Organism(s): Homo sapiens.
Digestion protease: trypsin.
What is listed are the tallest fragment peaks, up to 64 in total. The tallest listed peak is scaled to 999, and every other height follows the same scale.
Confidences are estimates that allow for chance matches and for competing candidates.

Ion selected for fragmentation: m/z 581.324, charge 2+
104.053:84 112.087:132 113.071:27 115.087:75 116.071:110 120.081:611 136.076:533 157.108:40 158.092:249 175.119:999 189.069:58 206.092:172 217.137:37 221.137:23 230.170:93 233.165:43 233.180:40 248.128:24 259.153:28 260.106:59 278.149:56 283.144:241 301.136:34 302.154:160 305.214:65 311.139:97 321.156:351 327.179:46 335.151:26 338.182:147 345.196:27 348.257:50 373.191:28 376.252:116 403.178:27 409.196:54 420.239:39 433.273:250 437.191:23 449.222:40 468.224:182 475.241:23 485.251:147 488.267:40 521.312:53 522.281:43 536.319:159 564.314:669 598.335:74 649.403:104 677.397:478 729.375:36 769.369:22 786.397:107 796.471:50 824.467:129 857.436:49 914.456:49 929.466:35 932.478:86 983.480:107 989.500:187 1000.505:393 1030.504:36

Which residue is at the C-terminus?
R (arginine).

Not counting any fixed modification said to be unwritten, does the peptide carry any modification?
The answer is yes: a TMTpro tag on the N-terminus.

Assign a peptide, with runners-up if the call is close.
[+304.2071]-AGMIFYR (99%)

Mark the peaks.
mz,ion
104.05,immonium M
112.09,immonium R-NH3
120.08,immonium F
136.08,immonium Y
157.11,y1-H2O
158.09,y1-NH3
175.12,y1
189.07,GM internal
283.14,FY-CO internal
302.15,GMI internal
305.21,whole tag
311.14,FY internal
321.16,y2-NH3
338.18,y2
348.26,a1
376.25,b1
433.27,b2
449.22,GMIF internal
468.22,y3-NH3
485.25,y3
536.32,a3
564.31,b3
598.34,y4
649.40,a4
677.40,b4
729.38,y5
769.37,y6-NH3
786.40,y6
796.47,a5
824.47,b5

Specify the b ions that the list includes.
b1, b2, b3, b4 and b5.

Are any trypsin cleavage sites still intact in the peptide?
Missed cleavages: none.

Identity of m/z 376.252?
The peak at m/z 376.252 comes from b1, that is, the first residue (A), charge 1+.

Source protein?
Serine hydroxymethyltransferase, cytosolic (SHMT1, P34896), residues 264 to 270.